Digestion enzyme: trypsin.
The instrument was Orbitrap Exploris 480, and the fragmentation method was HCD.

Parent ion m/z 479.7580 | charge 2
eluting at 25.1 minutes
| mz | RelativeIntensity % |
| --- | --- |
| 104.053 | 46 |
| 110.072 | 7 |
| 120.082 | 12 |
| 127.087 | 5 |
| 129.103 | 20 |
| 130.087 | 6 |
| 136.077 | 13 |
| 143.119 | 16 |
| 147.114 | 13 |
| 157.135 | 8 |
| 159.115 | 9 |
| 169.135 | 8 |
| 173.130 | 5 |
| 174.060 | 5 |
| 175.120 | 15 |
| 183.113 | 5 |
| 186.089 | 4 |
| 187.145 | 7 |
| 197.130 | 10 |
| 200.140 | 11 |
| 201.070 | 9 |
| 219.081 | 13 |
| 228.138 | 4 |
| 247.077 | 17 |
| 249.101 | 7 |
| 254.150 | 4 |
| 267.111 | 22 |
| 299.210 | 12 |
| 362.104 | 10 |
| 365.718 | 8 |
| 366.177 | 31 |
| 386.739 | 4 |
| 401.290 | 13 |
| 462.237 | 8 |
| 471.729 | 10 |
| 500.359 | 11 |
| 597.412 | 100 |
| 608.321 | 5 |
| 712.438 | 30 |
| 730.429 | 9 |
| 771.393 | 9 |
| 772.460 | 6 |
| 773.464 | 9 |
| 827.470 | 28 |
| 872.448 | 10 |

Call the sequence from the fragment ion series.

The precursor at m/z 479.7580 with charge 2+ has a neutral mass of 957.501 Da.

In the y series, reading runs from the C-terminus and begins at water plus a proton (19.018):
y1 175.120: +156.102 = R
y3 401.290: +226.170 = possibly L/I + L/I
y4 500.359: +99.069 = V
y5 597.412: +97.053 = P
y6 712.438: +115.026 = D
y7 827.470: +115.032 = D
MH+ exceeds the last y ion by 131.04, corresponding to M

Starting from a proton (1.007), the b series reads from the N-terminus:
b2 247.077: +246.070 = a gap that may be D + M (this step gives no order)
b3 362.104: +115.027 = D

Partial sequence: MDDPV[226.170 Da]R.

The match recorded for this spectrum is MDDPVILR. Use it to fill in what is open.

IL accounts for the 226.170 gap (calc. 226.168).
Calculated mass 957.495 Da; observed 957.501 Da.

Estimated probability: 99%
Annotation: 175.120 [y1] | 401.290 [y3] | 500.359 [y4] | 597.412 [y5] | 299.210 [y5++] | 712.438 [y6] | 827.470 [y7] | 247.077 [b2] | 362.104 [b3] | 219.081 [a2] | 169.135 [internal-PV-CO] | 197.130 [internal-PV] | 104.053 [immonium M]